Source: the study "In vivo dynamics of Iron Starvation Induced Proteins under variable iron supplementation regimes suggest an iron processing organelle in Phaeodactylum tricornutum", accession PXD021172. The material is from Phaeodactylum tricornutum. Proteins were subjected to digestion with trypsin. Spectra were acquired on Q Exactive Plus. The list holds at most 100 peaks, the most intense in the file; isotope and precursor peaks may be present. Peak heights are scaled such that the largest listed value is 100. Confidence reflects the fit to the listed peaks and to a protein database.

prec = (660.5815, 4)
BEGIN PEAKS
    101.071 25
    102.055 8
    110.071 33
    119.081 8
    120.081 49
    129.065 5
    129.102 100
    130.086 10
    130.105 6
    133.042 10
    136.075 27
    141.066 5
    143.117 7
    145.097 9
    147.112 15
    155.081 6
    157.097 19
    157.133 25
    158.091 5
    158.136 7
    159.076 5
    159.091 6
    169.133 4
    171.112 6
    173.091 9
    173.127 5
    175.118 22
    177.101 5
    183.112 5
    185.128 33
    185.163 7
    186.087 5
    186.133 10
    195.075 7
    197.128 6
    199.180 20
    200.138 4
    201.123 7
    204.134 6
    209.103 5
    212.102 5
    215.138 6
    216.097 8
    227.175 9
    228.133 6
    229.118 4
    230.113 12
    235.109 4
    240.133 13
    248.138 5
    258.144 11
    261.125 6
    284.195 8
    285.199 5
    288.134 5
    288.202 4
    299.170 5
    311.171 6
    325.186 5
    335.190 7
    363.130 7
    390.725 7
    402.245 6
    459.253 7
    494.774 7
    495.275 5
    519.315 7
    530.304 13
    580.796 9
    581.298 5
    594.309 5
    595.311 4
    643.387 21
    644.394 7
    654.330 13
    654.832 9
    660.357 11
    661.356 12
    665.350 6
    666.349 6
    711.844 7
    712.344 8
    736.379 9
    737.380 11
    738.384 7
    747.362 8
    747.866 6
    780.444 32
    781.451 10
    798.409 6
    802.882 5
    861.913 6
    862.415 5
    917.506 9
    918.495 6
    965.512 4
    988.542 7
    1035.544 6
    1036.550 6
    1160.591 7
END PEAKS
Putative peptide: GVTASQM[+15.9949]LLTQADFGDAHHLQNLR, probability 0.99
PTMs: oxidation on M7
Precursor error: +1.8 ppm
Cleavages seen: 15 of 23
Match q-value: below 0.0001
Source protein: Aspartate/glutamate/uridylate kinase domain-containing protein (PTTT1_LOCUS31644, A0A8J9S9K7)
Measured neutral mass: 2638.297 Da
Order not fixed by the main ion series: G1-V2, A4-L9, T10-Q11, G15-D16
Peak labels:
  101.071 immonium Q
  110.071 immonium H
  120.081 immonium F
  129.102 a2
  130.105 a2 M+1
  141.066 internal AS-H2O
  145.097 internal TA-CO
  155.081 internal TA-H2O
  157.097 b2
  158.091 y1-NH3
  159.076 internal AS
  173.091 internal TA
  173.127 internal VT-CO
  175.118 y1
  183.112 internal VT-H2O
  197.128 internal LT-H2O
  199.180 internal LL-CO
  200.138 internal NL-CO
  201.123 internal VT
  209.103 internal AH
  212.102 internal TQ-H2O
  215.138 internal LT
  216.097 internal SQ
  227.175 internal LL
  228.133 internal NL
  230.113 internal TQ
  240.133 b3-H2O
  258.144 b3
  261.125 internal M[+15.9949]L
  288.202 y2
  311.171 b4-H2O
  363.130 internal SQM[+15.9949]
  390.725 y6^2
  402.245 y3
  459.253 y7^2
  494.774 y8^2
  495.275 y8^2 M+1
  530.304 y4
  580.796 y10^2
  581.298 y10^2 M+1
  643.387 y5
  644.394 y5 M+1
  654.330 y11^2
  654.832 y11^2 M+1
  711.844 y12^2
  712.344 y12^2 M+1
  747.362 y13^2
  747.866 y13^2 M+1
  780.444 y6
  781.451 y6 M+1
  802.882 y14-NH3^2
  861.913 y15^2
  862.415 y15^2 M+1
  917.506 y7
  988.542 y8
  1160.591 y10